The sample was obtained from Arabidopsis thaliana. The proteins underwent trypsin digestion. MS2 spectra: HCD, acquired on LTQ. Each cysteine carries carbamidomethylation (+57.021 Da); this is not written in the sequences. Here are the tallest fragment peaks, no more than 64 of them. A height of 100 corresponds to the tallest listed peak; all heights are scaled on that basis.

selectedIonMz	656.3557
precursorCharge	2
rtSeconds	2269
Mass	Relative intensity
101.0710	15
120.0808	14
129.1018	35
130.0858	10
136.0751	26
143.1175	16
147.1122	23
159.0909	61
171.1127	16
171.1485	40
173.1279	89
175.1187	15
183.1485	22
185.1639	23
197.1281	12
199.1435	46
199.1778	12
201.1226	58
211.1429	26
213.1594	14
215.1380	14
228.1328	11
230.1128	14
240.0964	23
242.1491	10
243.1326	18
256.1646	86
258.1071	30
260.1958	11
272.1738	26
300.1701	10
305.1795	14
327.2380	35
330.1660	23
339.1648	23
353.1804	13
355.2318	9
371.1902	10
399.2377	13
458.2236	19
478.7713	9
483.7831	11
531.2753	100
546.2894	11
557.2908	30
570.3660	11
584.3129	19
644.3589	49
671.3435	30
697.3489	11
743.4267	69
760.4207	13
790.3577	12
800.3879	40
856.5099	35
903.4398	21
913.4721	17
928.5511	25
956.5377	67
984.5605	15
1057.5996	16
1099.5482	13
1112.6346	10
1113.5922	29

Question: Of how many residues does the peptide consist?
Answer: Residue count: 11.

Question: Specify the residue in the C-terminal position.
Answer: R, that is, arginine.

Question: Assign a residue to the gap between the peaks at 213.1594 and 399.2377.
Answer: The separation is 186.0783, consistent with tryptophan (W) at residue mass 186.0793.

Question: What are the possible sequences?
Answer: LVWLESPTNPR
Est. probability: 0.99

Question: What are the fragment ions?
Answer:
175.1187: y1
272.1738: y2
584.3129: y5
671.3435: y6
800.3879: y7
913.4721: y8
1099.5482: y9
213.1594: b2
399.2377: b3
185.1639: a2
159.0909: imm. W

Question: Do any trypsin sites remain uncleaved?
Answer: No missed sites.